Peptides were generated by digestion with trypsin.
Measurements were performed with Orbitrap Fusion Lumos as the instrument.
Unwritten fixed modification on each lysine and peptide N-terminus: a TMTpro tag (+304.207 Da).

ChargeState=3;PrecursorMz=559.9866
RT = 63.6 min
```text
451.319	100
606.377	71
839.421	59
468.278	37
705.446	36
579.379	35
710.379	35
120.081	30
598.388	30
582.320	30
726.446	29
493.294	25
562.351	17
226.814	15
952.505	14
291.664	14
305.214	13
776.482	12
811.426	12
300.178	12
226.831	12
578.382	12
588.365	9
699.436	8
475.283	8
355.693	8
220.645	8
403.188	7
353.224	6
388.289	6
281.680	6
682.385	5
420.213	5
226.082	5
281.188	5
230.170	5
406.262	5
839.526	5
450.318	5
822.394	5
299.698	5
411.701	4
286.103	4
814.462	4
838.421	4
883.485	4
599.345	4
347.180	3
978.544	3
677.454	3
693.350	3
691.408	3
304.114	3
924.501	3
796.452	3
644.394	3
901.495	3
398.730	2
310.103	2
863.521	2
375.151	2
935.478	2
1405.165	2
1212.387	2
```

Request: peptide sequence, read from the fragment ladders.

The neutral mass is 1676.938 Da for the 3+ precursor at m/z 559.9866.

The y ions, taken from the C-terminus, build up from water plus a proton (19.018):
y1 451.319: +432.301 = K(+304.21)
y2 579.379: +128.060 = Q
y3 726.446: +147.067 = F
y4 839.526: +113.080 = L/I
Remaining mass between the last y ion and MH+: 838.42 = an unread stretch

b series read N-terminus first; origin at a proton (1.007):
b1 468.278: +467.271 = Y with the terminal +304.21
b2 582.320: +114.042 = N
b3 710.379: +128.059 = Q
b4 839.421: +129.042 = E
b5 952.505: +113.084 = L/I
From the final b ion to the full peptide (MH+, water subtracted): 707.43 = an unread stretch

YNQELFQK is the matched peptide, and its calculated mass is 1676.938 Da. These steps cannot tell L from I.

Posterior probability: 99%
What each peak is: 120.081 (F immonium) | 281.680 (y2-NH3(2+)) | 305.214 (cleaved tag) | 451.319 (y1) | 468.278 (b1) | 562.351 (y2-NH3) | 579.379 (y2) | 582.320 (b2) | 682.385 (a3) | 693.350 (b3-NH3) | 710.379 (b3) | 726.446 (y3) | 811.426 (a4) | 822.394 (b4-NH3) | 839.421 (b4) | 839.526 (y4) | 935.478 (b5-NH3) | 952.505 (b5)
Looks chimeric with: TSIVASDTFK [z=3] - 493.294 (b2) | 598.388 (y2) | 606.377 (b3) | 699.436 (y3) | 705.446 (b4) | 776.482 (b5) | 814.462 (y4) | 901.495 (y5) | 978.544 (b7)